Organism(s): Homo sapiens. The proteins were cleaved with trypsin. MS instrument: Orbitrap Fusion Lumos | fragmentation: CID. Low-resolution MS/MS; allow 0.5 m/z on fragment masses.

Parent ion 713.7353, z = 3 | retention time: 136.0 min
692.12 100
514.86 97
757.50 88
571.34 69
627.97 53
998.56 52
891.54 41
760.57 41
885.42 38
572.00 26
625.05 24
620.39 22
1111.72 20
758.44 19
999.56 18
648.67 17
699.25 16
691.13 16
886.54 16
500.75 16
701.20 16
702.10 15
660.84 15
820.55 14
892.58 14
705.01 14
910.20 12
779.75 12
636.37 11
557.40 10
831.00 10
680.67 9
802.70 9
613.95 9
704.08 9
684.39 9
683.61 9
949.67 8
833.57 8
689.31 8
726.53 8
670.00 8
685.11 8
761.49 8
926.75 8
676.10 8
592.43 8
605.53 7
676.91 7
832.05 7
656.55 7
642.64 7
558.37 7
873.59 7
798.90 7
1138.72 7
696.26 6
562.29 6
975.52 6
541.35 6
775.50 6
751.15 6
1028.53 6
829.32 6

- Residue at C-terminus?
  Residue: arginine (R).

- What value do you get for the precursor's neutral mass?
  Neutral mass = 3 × (m/z − 1.00728) = 2138.184 Da.

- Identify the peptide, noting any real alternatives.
  [+229.1629]-AFGDVTAHLLQPC[+57.0215]LVLR
Posterior probability: 99%
Alternatives: nothing close

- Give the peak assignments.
  514.86 (b8++) | 571.34 (b9++) | 592.43 (a4) | 613.95 (y16+++) | 620.39 (b4) | 625.05 (y10++) | 627.97 (b10++) | 692.12 (b11++) | 757.50 (y6) | 758.44 (y6 isotope) | 760.57 (y13++) | 820.55 (b6 or b13++) | 873.59 (b7-H2O) | 885.42 (y7) | 886.54 (y7 isotope) | 891.54 (b7) | 892.58 (b7 isotope) | 926.75 (b15++) | 998.56 (y8) | 999.56 (y8 isotope) | 1028.53 (b8) | 1111.72 (y9)

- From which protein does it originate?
  Unhealthy ribosome biogenesis protein 2 homolog (URB2, Q14146), residues 193 to 209.